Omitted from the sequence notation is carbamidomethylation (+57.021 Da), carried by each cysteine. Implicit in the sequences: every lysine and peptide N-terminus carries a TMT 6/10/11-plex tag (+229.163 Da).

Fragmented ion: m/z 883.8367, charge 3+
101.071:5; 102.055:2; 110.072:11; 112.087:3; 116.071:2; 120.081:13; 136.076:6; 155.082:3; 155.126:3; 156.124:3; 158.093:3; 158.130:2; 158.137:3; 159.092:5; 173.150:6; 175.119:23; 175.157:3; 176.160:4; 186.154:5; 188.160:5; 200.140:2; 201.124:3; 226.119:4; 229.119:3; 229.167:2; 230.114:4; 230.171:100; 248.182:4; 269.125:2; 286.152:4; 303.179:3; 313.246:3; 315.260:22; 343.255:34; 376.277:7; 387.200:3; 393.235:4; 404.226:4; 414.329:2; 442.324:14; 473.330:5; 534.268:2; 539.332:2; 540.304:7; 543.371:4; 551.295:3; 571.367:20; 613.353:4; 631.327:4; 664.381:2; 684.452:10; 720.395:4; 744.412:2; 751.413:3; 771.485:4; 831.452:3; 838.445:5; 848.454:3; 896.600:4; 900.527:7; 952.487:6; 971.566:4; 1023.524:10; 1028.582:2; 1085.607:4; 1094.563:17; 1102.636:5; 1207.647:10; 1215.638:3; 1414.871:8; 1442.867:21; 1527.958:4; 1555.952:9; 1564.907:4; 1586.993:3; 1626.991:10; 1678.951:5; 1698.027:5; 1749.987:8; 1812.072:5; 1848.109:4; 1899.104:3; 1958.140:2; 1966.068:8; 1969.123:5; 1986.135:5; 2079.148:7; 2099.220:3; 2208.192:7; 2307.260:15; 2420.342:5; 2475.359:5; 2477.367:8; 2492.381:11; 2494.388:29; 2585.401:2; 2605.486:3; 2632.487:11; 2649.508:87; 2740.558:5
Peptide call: IVELSEANKLAANSSLFTQR
ID confidence: 0.99
Runners-up: none close
Elemental formula: C111[13C]8H199N29[15N]2O36
Theoretical neutral mass: 2648.4903 Da
Share of listed intensity explained: 72%
Bond coverage: 19 of 19
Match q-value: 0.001
Source protein: Citron Rho-interacting kinase (CIT, O14578)
Protein positions: 781-800
Species: Homo sapiens
Precursor neutral mass: 2648.488 Da
Fragment matches:
- 101.07: Imm-Q
- 102.06: Imm-E
- 112.09: Imm-R-NH3
- 120.08: Imm-F
- 158.09: y1-NH3
- 175.12: y1
- 201.12: int LS
- 229.12: int VE
- 230.11: int TQ
- 230.17: tag ion
- 286.15: y2-NH3
- 303.18: y2
- 315.26: a1
- 343.26: b1
- 387.20: y3-NH3
- 404.23: y3
- 414.33: a2
- 442.32: b2
- 534.27: y4-NH3
- 543.37: a3
- 551.30: y4
- 571.37: b3
- 664.38: y5
- 684.45: b4
- 751.41: y6
- 771.49: b5
- 838.45: y7
- 900.53: b6
- 952.49: y8
- 971.57: b7
- 1023.52: y9
- 1085.61: b8
- 1094.56: y10
- 1207.65: y11
- 1414.87: a9
- 1442.87: b9
- 1527.96: a10
- 1555.95: b10
- 1564.91: y12
- 1626.99: b11
- 1678.95: y13
- 1698.03: b12
- 1749.99: y14
- 1812.07: b13
- 1899.10: b14
- 1958.14: a15
- 1966.07: y16
- 1969.12: b15-NH3
- 1986.14: b15
- 2079.15: y17
- 2099.22: b16
- 2208.19: y18
- 2307.26: y19
- 2649.51: precursor

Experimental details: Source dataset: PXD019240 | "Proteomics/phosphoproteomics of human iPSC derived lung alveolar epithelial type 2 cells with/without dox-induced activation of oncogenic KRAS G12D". Origin (species): Homo sapiens. Recorded for this sample: strain: iPSC line with NKX2-1 GFP and SFTPC tdTomato reporters; material: iPSC-derived alveolar epithelial type 2 cells; genotype: doxycycline-inducible KRAS G12D in AAVS1; extract: whole proteome; tmt mix: doxycycline vs vehicle. Digestion protease: trypsin. Mass spectrometer used: Q Exactive HF-X. These are deconvoluted peaks, so an ion of higher charge, the precursor included, can appear at its 1+ m/z.